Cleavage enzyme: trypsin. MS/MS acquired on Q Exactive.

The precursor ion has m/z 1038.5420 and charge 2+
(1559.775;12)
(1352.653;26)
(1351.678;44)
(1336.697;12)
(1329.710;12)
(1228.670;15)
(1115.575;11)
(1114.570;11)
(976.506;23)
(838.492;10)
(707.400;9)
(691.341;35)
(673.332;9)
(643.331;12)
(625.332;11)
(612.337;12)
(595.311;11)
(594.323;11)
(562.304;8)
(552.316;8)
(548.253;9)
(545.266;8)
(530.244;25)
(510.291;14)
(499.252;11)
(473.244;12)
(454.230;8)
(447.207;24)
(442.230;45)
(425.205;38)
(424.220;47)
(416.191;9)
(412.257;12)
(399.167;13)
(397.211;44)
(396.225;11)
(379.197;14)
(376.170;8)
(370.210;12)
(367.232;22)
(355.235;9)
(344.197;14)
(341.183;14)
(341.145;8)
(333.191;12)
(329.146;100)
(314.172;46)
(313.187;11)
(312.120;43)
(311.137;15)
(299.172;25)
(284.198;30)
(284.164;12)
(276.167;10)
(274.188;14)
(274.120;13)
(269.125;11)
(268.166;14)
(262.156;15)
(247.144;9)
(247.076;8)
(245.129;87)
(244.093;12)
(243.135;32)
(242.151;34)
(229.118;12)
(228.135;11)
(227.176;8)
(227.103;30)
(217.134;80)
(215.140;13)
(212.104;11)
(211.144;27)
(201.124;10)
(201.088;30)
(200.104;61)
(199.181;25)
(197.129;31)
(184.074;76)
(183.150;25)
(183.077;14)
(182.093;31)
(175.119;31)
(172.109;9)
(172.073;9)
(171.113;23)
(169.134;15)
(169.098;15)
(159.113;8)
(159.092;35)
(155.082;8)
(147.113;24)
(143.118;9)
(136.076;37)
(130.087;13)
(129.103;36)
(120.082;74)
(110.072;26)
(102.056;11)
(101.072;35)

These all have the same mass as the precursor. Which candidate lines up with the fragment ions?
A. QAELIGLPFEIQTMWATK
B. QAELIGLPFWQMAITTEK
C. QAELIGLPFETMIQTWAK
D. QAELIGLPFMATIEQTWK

(D)
Tally of matched b and y ions: 6 for A, 6 for B, 6 for C and 10 for D.

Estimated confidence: 99%
Peaks accounted for: a1+ = 101.072, E immonium = 102.056, F immonium = 120.082, y1-H2O+ = 129.103, y1-NH3+ = 130.087, y1+ = 147.113, W immonium = 159.092, a2+ = 172.109, b2-H2O+ = 182.093, b2-NH3+ = 183.077, b2+ = 200.104, internal GLP = 268.166, internal LIG = 284.198, b3-H2O+ = 311.137, b3-NH3+ = 312.120, internal AEL = 314.172, b3+ = 329.146, y2+ = 333.191, internal PFM = 376.170, internal QTW = 416.191, b4-H2O+ = 424.220, b4-NH3+ = 425.205, b4+ = 442.230, internal PFMA = 447.207, y4-NH3+ = 545.266, internal PFMAT = 548.253, y4+ = 562.304, b6-H2O+ = 594.323, b6-NH3+ = 595.311, b6+ = 612.337, y5-H2O+ = 673.332, y5+ = 691.341, b7-H2O+ = 707.400, y8+ = 976.506, y11+ = 1351.678